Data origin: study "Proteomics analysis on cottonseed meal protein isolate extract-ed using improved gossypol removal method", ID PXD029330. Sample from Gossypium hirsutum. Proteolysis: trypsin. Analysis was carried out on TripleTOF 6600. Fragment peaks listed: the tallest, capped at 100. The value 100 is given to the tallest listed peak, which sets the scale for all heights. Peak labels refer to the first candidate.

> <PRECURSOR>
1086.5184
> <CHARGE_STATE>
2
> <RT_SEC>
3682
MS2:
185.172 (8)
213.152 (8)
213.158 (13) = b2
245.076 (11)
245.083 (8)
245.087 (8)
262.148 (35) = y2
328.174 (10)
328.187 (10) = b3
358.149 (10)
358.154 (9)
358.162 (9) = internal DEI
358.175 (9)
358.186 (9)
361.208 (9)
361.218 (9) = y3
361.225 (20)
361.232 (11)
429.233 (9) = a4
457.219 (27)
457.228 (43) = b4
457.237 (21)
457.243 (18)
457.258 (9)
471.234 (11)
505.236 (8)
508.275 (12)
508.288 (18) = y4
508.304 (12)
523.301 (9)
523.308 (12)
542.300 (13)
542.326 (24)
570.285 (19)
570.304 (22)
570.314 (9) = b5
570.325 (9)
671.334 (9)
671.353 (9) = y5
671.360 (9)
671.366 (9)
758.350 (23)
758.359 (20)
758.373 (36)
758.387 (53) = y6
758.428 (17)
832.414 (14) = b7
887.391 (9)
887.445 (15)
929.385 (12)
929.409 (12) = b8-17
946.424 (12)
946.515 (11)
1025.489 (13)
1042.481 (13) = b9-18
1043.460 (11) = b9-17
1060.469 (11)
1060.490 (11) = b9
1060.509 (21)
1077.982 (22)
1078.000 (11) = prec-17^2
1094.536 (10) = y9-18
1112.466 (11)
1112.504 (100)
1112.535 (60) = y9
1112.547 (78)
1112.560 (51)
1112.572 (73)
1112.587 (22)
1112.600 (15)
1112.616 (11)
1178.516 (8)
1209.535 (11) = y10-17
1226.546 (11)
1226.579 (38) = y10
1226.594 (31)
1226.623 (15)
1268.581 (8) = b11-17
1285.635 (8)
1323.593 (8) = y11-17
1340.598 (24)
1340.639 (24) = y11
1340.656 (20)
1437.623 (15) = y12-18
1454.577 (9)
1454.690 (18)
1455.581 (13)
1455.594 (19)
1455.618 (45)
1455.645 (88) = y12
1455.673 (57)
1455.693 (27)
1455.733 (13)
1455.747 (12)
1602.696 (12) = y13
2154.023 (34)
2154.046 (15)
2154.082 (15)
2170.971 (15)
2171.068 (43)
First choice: LVDEIFN(deam)NNPQESYFVSR
Assignment confidence: very strong, 98%
Modified residues: deamidation on N7
Elemental formula: C97H142N24O33
Calculated mass: 2171.0171 Da
Precursor error: +2.4 ppm
Matched intensity: 28%
Backbone bonds with an ion: 13 of 17
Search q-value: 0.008